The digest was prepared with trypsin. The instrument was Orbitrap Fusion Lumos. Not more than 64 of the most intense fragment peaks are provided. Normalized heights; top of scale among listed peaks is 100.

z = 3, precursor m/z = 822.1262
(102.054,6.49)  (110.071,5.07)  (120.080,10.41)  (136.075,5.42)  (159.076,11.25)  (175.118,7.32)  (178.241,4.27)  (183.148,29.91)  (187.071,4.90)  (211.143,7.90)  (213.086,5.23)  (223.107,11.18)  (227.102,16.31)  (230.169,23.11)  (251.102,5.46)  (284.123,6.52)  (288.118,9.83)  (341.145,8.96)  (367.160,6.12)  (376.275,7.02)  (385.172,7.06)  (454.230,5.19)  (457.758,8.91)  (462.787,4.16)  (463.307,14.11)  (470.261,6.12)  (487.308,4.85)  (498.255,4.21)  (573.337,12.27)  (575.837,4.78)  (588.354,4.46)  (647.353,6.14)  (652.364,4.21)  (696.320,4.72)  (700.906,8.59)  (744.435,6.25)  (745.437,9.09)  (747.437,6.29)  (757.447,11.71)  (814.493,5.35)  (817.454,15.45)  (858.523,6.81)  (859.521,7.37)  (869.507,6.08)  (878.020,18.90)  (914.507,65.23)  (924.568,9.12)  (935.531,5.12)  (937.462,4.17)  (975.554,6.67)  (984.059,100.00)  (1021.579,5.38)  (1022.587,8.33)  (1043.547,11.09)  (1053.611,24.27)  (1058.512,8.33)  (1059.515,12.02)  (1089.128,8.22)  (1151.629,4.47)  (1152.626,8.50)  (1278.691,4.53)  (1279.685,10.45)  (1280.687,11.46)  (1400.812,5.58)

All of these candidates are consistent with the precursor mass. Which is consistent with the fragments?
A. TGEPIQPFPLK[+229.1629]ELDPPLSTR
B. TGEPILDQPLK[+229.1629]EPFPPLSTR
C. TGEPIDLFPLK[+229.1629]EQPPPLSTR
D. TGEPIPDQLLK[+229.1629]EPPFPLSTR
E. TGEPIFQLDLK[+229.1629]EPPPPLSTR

D.

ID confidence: near certain, 99%
Labelled peaks:
y1 175.118
y5 573.337
y7 817.454
y8 914.507
y8²⁺ 457.758
y9 1043.547
y10 1400.812
y10²⁺ 700.906
y11²⁺ 757.447
y13²⁺ 878.020
y14²⁺ 935.531
y15²⁺ 984.059
y17²⁺ 1089.128
b2 159.076
b3 288.118
b4 385.172
b5 498.255
y13-NH3²⁺ 869.507
y15-NH3²⁺ 975.554
b4-H2O 367.160
a5 470.261
internal PI-CO 183.148
internal GE 187.071
internal PI 211.143
internal PD 213.086
internal EP 227.102
internal GEP 284.123
internal PDQ 341.145
internal IPDQ 454.230
internal K[+229.1629]E 487.308
internal PDQLLK[+229.1629] 924.568
imm(E) 102.054
imm(F) 120.080
whole tag 230.169